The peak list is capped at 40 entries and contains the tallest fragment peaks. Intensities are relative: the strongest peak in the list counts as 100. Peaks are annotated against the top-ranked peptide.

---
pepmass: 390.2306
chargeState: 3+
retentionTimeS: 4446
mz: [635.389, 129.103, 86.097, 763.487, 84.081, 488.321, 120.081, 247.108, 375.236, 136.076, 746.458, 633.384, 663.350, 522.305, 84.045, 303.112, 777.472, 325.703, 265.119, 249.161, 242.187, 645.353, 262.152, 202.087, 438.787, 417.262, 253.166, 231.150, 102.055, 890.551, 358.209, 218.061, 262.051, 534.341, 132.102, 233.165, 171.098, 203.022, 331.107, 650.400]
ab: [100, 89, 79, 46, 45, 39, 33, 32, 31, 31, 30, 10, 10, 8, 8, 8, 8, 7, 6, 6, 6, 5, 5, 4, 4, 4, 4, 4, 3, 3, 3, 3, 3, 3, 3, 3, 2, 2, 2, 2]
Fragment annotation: 84.05 is Imm-E-18; 84.08 is Imm-K-17; 86.10 is Imm-L/I; 102.06 is a1; 120.08 is Imm-F; 132.10 is y1; 136.08 is Imm-Y; 242.19 is internal-IK; 265.12 is a2; 358.21 is y3-17; 375.24 is y3; 417.26 is internal-FLR; 438.79 is y7(2+); 488.32 is y4; 635.39 is y5; 663.35 is b5-18; 746.46 is y6-17; 763.49 is y6
Likeliest peptide: EYIKFLRSI
Conf.: 0.99
Molecular formula: C56H89N13O14
Monoisotopic mass: 1167.6652 Da
Mass error: +4.1 ppm
Share of listed intensity explained: 69%
Cleavages seen: 6 of 8
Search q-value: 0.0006
Taxon: Homo sapiens

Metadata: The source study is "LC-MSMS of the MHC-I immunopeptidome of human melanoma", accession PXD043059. The sample is from Homo sapiens. Experimental condition: extract: MHC class I immunoprecipitated peptides. Enzyme field: none; sample not digested. Recorded on orbitrap.